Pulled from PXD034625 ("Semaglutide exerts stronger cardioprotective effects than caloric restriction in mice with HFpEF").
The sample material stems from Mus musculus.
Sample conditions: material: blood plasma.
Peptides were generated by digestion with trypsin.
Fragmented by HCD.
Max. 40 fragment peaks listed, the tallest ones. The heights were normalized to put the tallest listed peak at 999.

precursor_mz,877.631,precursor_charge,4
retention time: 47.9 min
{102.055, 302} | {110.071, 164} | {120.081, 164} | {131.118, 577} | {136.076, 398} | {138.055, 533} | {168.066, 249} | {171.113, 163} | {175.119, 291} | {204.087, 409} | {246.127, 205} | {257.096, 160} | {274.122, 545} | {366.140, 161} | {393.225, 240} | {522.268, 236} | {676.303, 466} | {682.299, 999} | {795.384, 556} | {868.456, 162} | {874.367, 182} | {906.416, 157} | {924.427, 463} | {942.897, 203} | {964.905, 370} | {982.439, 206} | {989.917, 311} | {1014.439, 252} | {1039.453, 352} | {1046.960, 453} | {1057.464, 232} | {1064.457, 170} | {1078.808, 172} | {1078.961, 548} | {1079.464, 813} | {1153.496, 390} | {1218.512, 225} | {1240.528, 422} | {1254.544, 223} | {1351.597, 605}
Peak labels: 175.119 y1, 393.225 y3, 522.268 y4, 682.299 y5, 795.384 y6, 924.427 y7, 1039.453 y8, 1153.496 y9, 1254.544 y10, 1351.597 y11, 1240.528 y20++, 982.439 y24+++, 1078.808 y27+++, 274.122 b2, 964.905 b16++, 1014.439 b17++, 1078.961 b18++, 906.416 y7-H2O, 874.367 b15-H2O++, 246.127 a2, 102.055 E immonium, 110.071 H immonium, 120.081 F immonium, 136.076 Y immonium, 1079.464 b18++ 13C
Peptide matches:
* LC[+57.0215]M[+15.9949]AALSHQPQEFPTYVEPTNDEIC[+57.0215]EAFR with a potassium ion in place of a proton (+37.956 Da); the site is not settled	70%
* LC[+57.0215]MAALSH[+15.9949]QPQEFPTYVEPTNDEIC[+57.0215]EAFR + a potassium ion in place of a proton (+37.956 Da) (site open)	10%